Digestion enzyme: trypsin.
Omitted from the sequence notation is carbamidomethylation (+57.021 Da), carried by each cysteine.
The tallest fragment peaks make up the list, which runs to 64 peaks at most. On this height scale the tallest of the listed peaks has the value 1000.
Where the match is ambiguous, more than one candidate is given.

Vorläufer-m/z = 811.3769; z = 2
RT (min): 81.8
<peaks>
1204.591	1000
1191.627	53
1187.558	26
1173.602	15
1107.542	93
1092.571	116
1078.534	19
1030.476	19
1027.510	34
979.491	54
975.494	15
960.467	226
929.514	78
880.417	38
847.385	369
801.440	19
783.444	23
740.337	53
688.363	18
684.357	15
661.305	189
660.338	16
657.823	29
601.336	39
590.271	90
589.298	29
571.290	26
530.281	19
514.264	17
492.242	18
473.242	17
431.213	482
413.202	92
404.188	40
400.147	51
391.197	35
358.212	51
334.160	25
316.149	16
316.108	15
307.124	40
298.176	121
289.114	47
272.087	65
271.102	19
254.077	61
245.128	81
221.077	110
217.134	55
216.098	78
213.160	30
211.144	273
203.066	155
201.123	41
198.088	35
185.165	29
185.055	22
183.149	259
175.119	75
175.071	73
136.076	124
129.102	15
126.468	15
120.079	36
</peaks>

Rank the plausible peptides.
DSSQPFLWAWNDR
Est. probability: 99%

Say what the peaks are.
120.079: imm. F; 175.071: a2; 175.119: y1; 185.055: b2-H2O; 198.088: internal-SQ-H2O; 203.066: b2; 216.098: internal-SQ; 217.134: internal-PF-CO; 245.128: internal-PF; 272.087: b3-H2O; 358.212: internal-PFL; 400.147: b4-H2O; 404.188: y3; 590.271: y4; 657.823: y10-H2O^2+; 661.305: y5; 847.385: y6; 960.467: y7; 1107.542: y8; 1187.558: y9-NH3; 1204.591: y9